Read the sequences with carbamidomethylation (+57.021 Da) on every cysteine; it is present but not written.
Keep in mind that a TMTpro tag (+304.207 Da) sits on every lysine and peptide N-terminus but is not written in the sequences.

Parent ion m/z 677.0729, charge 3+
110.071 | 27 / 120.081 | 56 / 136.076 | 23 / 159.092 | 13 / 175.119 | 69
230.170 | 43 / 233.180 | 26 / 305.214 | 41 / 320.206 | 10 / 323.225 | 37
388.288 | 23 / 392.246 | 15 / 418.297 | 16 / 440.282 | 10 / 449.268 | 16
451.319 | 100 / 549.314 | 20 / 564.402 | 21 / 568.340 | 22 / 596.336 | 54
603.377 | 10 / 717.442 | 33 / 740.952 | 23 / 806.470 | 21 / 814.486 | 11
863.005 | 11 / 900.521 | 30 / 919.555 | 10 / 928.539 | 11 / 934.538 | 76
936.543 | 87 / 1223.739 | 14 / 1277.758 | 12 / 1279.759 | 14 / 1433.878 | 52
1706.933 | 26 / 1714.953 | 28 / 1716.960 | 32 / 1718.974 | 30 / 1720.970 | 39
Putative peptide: SGFPLLKEFVQR
Reliability: 0.99
Modifications: only the fixed ones
Monoisotopic mass: 2028.2017 Da
Mass error: -2.4 ppm
Intensity explained: 38%
Cleavages seen: 8 of 11
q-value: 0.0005
Observed mass: 2028.197 Da
Residues whose order the peaks leave open: P4-L5, K7-E8, V10-Q11
Interpreted peaks: 175.12 (y1), 120.08 (imm F), 596.34 (b3), 1433.88 (y9), 305.21 (whole tag), 717.44 (y9^2+), 740.95 (b8^2+), 568.34 (a3), 806.47 (b5), 549.31 (y4), 449.27 (b2), 392.25 (b1), 1223.74 (y7), 814.49 (b9^2+), 919.56 (b6)

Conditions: Species sampled: Homo sapiens. Protein cleavage by trypsin. Instrument and fragmentation method: Orbitrap Exploris 480, HCD.